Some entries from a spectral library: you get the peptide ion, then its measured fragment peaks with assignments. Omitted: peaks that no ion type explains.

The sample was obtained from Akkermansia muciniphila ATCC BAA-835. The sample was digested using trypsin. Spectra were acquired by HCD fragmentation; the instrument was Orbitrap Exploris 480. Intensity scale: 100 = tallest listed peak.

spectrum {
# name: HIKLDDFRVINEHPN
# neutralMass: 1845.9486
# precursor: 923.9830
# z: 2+
|n|Ion m/z|Abundance|ion|
|:-:|:-:|:-:|:-:|
|1|110.071|45|immonium H|
|2|213.086|6|y2-NH3|
|3|223.155|68|a2|
|4|230.113|100|y2|
|5|251.150|66|b2|
|6|349.161|6|y3-H2O|
|7|367.172|14|y3|
|8|379.245|7|b3|
|9|474.319|7|b4-H2O|
|10|492.329|6|b4|
|11|607.357|12|b5|
|12|610.255|7|y5|
|13|722.384|22|b6|
|14|740.898|20|b12++|
|15|741.399|21|b12++ isotope|
|16|798.911|21|y13++|
|17|799.411|24|y13++ isotope|
|18|800.919|10|b13-NH3++|
|19|809.428|83|b13++|
|20|809.929|95|b13++ isotope|
|21|822.411|6|y7|
|22|855.453|10|y14++|
|23|855.952|13|y14++ isotope|
|24|857.956|9|b14++|
|25|858.454|12|b14++ isotope|
|26|914.984|11|precursor-H2O++|
|27|915.471|70|precursor-NH3++|
|28|1125.583|27|y9|
|29|1237.704|7|b10|
|30|1240.609|13|y10|
|31|1351.740|6|b11|
|32|1355.635|9|y11|
|33|1468.717|12|y12|
|34|1480.789|22|b12|
|35|1579.796|8|y13-NH3|
|36|1596.814|22|y13|
|37|1597.815|25|y13 isotope|
|38|1617.855|26|b13|
|39|1618.851|32|b13 isotope|
}
Certainty: 99%

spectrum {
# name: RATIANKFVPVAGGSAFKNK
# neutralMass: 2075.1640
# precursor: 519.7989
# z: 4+
|n|Ion m/z|Abundance|ion|
|:-:|:-:|:-:|:-:|
|1|120.081|26|immonium F|
|2|129.102|62|y1-H2O|
|3|169.134|31|int VP-CO|
|4|197.128|20|int VP|
|5|261.157|11|y2|
|6|268.166|8|int PVA|
|7|304.180|9|y5++|
|8|347.698|9|y6++|
|9|376.205|8|y7++|
|10|389.251|9|y3|
|11|404.719|19|y8++|
|12|440.238|19|y9++|
|13|442.278|19|b4|
|14|442.759|25|b8-H2O++|
|15|443.250|20|b8-NH3++|
|16|451.764|31|b8++|
|17|492.788|12|b9-NH3++|
|18|501.299|100|b9++|
|19|513.318|21|b5|
|20|536.322|19|y4|
|21|538.299|45|y11++|
|22|549.824|17|b10++|
|23|599.360|38|b11++|
|24|607.356|12|y5|
|25|627.352|26|b6|
|26|694.391|9|y6|
|27|751.409|12|y7|
|28|755.455|15|b7|
|29|808.432|38|y8|
|30|879.469|47|y9|
}
Certainty: 99%